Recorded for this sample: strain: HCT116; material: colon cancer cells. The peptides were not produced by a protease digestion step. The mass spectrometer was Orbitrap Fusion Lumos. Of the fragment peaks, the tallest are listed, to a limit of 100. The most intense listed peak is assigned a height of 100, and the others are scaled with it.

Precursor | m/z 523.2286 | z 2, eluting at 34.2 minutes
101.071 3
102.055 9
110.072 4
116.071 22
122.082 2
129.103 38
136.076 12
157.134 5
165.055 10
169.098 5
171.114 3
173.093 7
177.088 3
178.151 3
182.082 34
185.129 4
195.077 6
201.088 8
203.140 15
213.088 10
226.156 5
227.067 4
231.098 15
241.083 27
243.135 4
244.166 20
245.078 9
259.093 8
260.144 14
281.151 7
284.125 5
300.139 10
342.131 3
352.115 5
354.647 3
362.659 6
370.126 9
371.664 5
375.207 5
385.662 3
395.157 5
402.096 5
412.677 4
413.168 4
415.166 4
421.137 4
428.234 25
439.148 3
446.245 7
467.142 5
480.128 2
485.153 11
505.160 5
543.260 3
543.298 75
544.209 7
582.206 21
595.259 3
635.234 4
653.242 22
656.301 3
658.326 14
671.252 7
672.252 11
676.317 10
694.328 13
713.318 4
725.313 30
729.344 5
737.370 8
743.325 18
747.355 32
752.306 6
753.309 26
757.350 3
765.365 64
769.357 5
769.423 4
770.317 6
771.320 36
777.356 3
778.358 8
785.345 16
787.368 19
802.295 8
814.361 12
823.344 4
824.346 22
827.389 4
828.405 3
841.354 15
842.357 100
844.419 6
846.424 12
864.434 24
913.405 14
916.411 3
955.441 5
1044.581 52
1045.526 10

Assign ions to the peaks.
[(116.071, "y1"), (244.166, "y2"), (375.207, "y3"), (446.245, "y4"), (543.298, "y5"), (658.326, "y6"), (787.368, "y7"), (916.411, "y8"), (259.093, "b2"), (671.252, "b6"), (802.295, "b7"), (226.156, "y2-18"), (428.234, "y4-18"), (769.357, "y7-18"), (241.083, "b2-18"), (370.126, "b3-18"), (485.153, "b4-18"), (582.206, "b5-18"), (653.242, "b6-18"), (102.055, "a1"), (231.098, "a2"), (284.125, "int(DPA)"), (300.139, "int(PAM)"), (342.131, "int(EDP)"), (413.168, "int(EDPA)"), (415.166, "int(DPAM)")]

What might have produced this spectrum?
- EEEDPAMKP	99%

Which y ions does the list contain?
y1, y2, y3, y4, y5, y6, y7 and y8.

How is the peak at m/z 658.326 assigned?
m/z 658.326 corresponds to y6, i.e. the last 6 residues (DPAMKP), charge 1+.

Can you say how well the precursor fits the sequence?
From the calculated m/z, 523.2290, an error of -0.7 ppm follows.

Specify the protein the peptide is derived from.
Tight junction protein 1 (TJP1, Q07157), residues 1253 to 1261.